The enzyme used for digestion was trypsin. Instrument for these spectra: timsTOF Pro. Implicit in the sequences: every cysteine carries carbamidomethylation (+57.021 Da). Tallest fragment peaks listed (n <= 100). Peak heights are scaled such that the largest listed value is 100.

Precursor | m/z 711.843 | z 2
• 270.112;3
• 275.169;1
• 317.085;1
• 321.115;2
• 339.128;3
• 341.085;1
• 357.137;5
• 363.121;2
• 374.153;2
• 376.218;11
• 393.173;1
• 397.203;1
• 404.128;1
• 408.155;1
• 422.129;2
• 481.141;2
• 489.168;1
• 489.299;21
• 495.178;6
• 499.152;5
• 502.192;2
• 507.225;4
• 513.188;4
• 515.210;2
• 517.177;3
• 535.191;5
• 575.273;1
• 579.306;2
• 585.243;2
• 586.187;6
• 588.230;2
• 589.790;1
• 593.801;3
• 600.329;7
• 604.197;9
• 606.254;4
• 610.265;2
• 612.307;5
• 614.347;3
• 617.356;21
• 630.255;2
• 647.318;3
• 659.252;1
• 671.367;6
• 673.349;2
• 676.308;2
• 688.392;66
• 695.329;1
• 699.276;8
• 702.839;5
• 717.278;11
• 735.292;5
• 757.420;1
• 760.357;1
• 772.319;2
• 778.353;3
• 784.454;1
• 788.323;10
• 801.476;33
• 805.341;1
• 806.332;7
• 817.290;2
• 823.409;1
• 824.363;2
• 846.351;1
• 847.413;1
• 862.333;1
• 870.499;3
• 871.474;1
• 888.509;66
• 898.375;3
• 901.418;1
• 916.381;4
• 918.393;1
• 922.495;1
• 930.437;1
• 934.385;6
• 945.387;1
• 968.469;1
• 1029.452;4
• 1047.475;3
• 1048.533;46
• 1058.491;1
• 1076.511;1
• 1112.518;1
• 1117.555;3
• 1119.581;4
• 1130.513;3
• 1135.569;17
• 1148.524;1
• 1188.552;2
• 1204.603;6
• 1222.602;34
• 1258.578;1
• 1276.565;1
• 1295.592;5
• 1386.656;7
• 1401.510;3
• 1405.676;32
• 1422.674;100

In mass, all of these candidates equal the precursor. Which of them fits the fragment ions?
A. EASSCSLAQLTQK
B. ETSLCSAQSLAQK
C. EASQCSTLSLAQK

(A)

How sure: confident, 99%
Assignments: 1422.674 precursor; 688.392 y(6); 888.509 y(8); 1048.533 y(9); 1222.602 y(11); 801.476 y(7); 489.299 y(4); 617.356 y(5); 1135.569 y(10); 717.278 b(7)-H2O; 376.218 y(3); 788.323 b(8)-H2O; 604.197 b(6)-H2O; 806.332 b(8); 600.329 y(5)-NH3; 1204.603 y(11)-H2O; 671.367 y(6)-NH3; 934.385 b(9); 735.292 b(7); 702.839 precursor-H2O++; 357.137 b(4)-H2O; 1029.452 b(10)-H2O; 916.381 b(9)-H2O; 1117.555 y(10)-H2O; 870.499 y(8)-H2O; 1047.475 b(10); 1130.513 b(11)-H2O; 647.318 y(12)++; 422.129 int(SSCS); 871.474 y(8)-NH3; 1258.578 b(12)-H2O; 1276.565 b(12); 784.454 y(7)-NH3; 275.169 y(2); 1148.524 b(11)